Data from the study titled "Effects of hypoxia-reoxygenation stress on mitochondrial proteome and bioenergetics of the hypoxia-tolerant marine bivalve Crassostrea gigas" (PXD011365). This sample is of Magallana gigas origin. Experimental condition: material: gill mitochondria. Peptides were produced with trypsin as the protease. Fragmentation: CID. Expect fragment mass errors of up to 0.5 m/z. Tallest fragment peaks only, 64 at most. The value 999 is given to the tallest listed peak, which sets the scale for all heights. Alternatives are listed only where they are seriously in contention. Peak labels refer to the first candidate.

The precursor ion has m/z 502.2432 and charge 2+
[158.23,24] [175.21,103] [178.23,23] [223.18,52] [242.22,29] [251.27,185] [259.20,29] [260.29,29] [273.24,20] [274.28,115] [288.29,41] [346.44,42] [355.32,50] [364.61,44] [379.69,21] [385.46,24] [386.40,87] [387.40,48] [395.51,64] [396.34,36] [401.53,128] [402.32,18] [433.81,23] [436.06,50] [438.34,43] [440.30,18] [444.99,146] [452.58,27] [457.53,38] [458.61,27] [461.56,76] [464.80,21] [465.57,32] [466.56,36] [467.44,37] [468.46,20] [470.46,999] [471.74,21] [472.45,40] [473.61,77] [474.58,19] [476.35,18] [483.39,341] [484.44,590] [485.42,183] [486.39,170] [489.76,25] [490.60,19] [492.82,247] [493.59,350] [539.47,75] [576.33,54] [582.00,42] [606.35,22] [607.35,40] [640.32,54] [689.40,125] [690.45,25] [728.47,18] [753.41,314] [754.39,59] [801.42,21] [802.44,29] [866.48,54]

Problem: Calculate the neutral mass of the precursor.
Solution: Evaluating 2 × (m/z − 1.00728) gives 1002.472 Da.

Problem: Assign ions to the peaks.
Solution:
m/z 175.21: y1
m/z 640.32: y5
m/z 753.41: y6
m/z 866.48: y7
m/z 433.81: y7^2
m/z 251.27: b2
m/z 158.23: y1-NH3
m/z 607.35: b5-H2O
m/z 223.18: a2
m/z 801.42: a7
m/z 493.59: precursor-H2O^2

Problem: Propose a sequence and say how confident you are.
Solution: HLLM[Oxidation]NM[Oxidation]GR
Estimated probability: 99%

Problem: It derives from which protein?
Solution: 2-oxoglutarate dehydrogenase, mitochondrial (A0A8W8HM48), residues 946 to 953 (other genes whose proteins hold it: 3).

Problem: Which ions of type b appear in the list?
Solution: b2.